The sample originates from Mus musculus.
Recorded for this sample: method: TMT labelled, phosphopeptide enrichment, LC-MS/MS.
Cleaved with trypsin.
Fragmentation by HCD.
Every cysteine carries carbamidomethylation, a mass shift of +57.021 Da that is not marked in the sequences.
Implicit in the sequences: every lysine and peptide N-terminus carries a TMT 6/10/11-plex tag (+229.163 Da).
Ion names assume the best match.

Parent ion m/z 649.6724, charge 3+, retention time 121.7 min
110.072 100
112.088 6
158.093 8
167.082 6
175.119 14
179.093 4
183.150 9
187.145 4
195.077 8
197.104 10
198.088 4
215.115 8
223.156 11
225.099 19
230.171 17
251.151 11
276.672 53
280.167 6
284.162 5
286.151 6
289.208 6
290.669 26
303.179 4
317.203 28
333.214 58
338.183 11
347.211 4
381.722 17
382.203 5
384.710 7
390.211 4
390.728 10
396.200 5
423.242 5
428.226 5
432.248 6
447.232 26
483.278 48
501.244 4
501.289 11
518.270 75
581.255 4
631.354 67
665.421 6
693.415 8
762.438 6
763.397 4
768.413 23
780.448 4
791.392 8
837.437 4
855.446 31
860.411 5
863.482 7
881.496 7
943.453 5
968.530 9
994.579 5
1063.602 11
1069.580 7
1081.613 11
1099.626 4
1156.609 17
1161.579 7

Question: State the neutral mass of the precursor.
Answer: 1945.995 Da, where the mass equals 3 times (m/z − 1.00728).

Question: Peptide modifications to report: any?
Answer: Yes, the peptide bears phosphorylation on S3.

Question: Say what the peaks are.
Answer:
- 175.119: y1 +R
- 303.179: y3 +AG
- 390.211: y4 +S
- 447.232: y5 +G
- 518.270: y6 +A
- 631.354: y7 +L
- 768.413: y8 +H
- 384.710: y8++
- 855.446: y9 +S
- 428.226: y9++
- 968.530: y10 +L
- 1069.580: y11 +T
- 1156.609: y12 +S
- 317.203: b1 +S
- 581.255: b3 +PS(ph)
- 791.392: b5 +PI
- 158.093: y1-NH3
- 215.115: y2-NH3
- 286.151: y3-NH3
- 501.244: y6-NH3
- 837.437: y9-H2O
- 483.278: b3-H3PO4
- 693.415: b5-H3PO4
- 780.448: b6-H3PO4
- 860.411: b6-H2O
- 881.496: b7-H3PO4
- 994.579: b8-H3PO4
- 1081.613: b9-H3PO4
- 1161.579: b9-H2O
- 289.208: a1
- 763.397: a5
- 197.104: internal SH-CO
- 223.156: internal HL-CO
- 225.099: internal SH
- 251.151: internal HL
- 338.183: internal LSH
- 110.072: imm(H)
- 112.088: imm(R-NH3)
- 230.171: intact tag

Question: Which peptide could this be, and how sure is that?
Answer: SPS(ph)PISTLSHLAGSAGR (98%)

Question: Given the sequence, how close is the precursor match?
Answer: The expected m/z is 649.6681, making the error +6.6 ppm.

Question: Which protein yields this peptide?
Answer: Metabotropic glutamate receptor 5 (Grm5, Q3UVX5), residues 1014 to 1030.